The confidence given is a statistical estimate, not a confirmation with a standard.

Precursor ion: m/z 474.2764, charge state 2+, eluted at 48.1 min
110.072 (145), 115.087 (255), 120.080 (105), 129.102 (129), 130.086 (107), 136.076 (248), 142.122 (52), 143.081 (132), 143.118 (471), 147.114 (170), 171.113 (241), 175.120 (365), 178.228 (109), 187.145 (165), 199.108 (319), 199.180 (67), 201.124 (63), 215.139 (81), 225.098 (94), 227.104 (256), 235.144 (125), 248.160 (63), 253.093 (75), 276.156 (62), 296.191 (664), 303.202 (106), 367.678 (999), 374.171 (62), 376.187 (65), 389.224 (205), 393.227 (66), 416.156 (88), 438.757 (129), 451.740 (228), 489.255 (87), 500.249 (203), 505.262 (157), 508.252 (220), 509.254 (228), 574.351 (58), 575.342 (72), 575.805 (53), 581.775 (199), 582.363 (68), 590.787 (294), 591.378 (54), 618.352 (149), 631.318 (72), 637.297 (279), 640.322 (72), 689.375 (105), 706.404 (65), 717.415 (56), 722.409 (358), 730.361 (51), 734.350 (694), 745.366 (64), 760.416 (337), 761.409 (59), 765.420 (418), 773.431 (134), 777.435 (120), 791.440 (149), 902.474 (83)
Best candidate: AVADFLRR (confidence 95%)
Mods: none
Error: +3.6 ppm
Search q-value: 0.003
Protein match: Carboxypeptidase B2 (Cpb2, Q9JHH6)
Location: 290-297
Peak assignments:
110.072 145 unknown
115.087 255 unknown
120.080 105 F immonium
129.102 129 unknown
130.086 107 unknown
136.076 248 unknown
142.122 52 unknown
143.081 132 unknown
143.118 471 a2
147.114 170 unknown
171.113 241 b2
175.120 365 y1
178.228 109 unknown
187.145 165 unknown
199.108 319 unknown
199.180 67 unknown
201.124 63 unknown
215.139 81 unknown
225.098 94 unknown
227.104 256 unknown
235.144 125 unknown
248.160 63 unknown
253.093 75 unknown
276.156 62 unknown
296.191 664 y4++
303.202 106 unknown
367.678 999 unknown
374.171 62 unknown
376.187 65 int. DFL
389.224 205 y6++
393.227 66 unknown
416.156 88 unknown
438.757 129 y7++
451.740 228 unknown
489.255 87 unknown
500.249 203 unknown
505.262 157 unknown
508.252 220 unknown
509.254 228 unknown
574.351 58 y4-NH3
575.342 72 unknown
575.805 53 unknown
581.775 199 unknown
582.363 68 unknown
590.787 294 unknown
591.378 54 y4
618.352 149 unknown
631.318 72 unknown
637.297 279 unknown
640.322 72 unknown
689.375 105 y5-NH3
706.404 65 y5
717.415 56 unknown
722.409 358 unknown
730.361 51 unknown
734.350 694 unknown
745.366 64 unknown
760.416 337 y6-NH3
761.409 59 unknown
765.420 418 unknown
773.431 134 b7
777.435 120 y6
791.440 149 unknown
902.474 83 unknown

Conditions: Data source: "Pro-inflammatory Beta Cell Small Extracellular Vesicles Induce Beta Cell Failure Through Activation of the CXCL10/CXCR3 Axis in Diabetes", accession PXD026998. Species sampled: Mus musculus. Experimental condition: strain: MIN6; material: small extracellular vesicles from beta cells. The digest was prepared with trypsin. Which instrument and fragmentation? Orbitrap Fusion Lumos and HCD.